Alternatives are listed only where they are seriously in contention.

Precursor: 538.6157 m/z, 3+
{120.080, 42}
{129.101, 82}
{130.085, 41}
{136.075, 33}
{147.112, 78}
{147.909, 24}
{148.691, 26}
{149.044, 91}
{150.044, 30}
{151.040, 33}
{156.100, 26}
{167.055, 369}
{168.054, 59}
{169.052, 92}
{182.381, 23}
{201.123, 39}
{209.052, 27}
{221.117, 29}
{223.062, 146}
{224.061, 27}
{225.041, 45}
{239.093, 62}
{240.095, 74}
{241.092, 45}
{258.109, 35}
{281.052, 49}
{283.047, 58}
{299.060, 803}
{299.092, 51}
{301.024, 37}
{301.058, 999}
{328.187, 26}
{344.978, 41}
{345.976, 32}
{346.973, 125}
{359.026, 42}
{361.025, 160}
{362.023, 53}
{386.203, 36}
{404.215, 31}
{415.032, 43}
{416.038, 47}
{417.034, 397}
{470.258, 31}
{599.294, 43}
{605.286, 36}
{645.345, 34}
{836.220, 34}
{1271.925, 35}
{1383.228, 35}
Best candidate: TPISAEQLEQIEQK - 90%
Error: -3.4 ppm; Bonds covered: 5 of 13; Neutral mass: 1612.825 Da
Explained peaks: 147.112 (y1 +K) | 404.215 (y3 +EQ) | 645.345 (y5 +QI) | 470.258 (b5) | 599.294 (b6 +E) | 129.101 (y1-18) | 130.085 (y1-17) | 386.203 (y3-18)

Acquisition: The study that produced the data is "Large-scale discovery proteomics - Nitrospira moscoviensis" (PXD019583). Sample: Nitrospira moscoviensis. Sample conditions: run type: fraction series; strain: M-1; genome: NZ_CP011801.1; material: cells; medium: NOB mineral salts medium with nitrite; setting: membrane bioreactor, steady state; extract: soluble protein fraction, high pH reversed-phase fractionated; fraction: high pH fraction 2. The protease here was trypsin. The instrument used was Q Exactive.